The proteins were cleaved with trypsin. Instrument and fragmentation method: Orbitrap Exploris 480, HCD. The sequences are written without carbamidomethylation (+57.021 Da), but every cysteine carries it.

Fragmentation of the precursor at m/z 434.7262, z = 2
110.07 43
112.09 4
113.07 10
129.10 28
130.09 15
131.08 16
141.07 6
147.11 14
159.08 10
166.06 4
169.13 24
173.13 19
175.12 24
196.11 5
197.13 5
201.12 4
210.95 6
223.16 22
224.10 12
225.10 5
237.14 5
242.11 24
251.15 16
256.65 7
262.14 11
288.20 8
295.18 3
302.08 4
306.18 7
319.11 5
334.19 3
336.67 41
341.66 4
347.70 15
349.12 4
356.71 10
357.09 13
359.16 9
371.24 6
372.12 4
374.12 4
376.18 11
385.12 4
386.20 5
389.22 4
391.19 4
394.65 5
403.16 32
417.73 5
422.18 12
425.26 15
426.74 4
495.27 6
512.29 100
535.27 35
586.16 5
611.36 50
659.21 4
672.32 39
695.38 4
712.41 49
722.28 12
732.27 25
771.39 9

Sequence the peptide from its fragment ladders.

With m/z 434.7262 and charge 2+, the precursor has a neutral mass of 867.438 Da.

y ions, from the C-terminus, starting at water plus a proton (19.018):
y1 175.12: +156.10 = R
y3 422.18: +247.06 = possibly C(+57.02) + S (order not shown)
y4 535.27: +113.09 = L/I
y5 672.32: +137.05 = H
y6 771.39: +99.07 = V
End of the y ladder to MH+: 97.06 = P

b series (read from the N-terminus; start 1.007, a proton):
b2 197.13: +196.12 = possibly P + V (order not shown)
b3 334.19: +137.06 = H

Reading, N- to C-terminus: PVHL[247.06]R (unresolved stretches are given as masses). Any L could be I.

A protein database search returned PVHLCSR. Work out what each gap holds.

247.06 Da is C[Carbamidomethyl]S, whose residues add up to 247.063.
Its calculated mass is 867.439 Da, and the precursor gives 867.438.

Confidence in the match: 98%
Identified fragments: 110.07 H immonium | 336.67 y5²⁺ | 672.32 y5 | 535.27 y4 | 175.12 y1 | 169.13 a2 | 422.18 y3 | 771.39 y6 | 386.20 y6²⁺ | 197.13 b2 | 112.09 R-NH3 immonium | 334.19 b3